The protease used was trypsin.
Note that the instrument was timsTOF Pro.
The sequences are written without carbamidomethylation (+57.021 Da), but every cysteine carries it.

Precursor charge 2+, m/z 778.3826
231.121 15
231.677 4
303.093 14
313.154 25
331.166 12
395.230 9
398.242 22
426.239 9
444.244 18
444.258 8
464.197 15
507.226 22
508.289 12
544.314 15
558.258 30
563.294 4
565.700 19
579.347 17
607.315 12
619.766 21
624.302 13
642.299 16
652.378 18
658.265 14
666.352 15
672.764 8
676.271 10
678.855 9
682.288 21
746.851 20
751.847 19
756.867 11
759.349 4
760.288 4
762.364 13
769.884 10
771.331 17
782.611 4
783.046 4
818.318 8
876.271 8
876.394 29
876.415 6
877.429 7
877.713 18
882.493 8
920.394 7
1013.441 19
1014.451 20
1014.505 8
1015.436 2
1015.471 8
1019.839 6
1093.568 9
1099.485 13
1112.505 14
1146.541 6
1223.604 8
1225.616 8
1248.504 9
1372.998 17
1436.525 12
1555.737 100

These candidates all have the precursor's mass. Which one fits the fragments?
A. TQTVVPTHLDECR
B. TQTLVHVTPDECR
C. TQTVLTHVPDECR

Which one? B, TQTLVHVTPDECR. b and y ions matched in the spectrum: 3 for A, 9 for B and 6 for C.

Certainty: very strong
Fragment assignments: 313.154 = b3-18, 331.166 = b3, 426.239 = b4-18, 444.244 = b4, 464.197 = y3, 507.226 = y8(2+), 658.265 = y5-18, 676.271 = y5, 760.288 = y6-17, 876.394 = y7, 1013.441 = y8, 1014.451 = y8 13C, 1112.505 = y9, 1225.616 = y10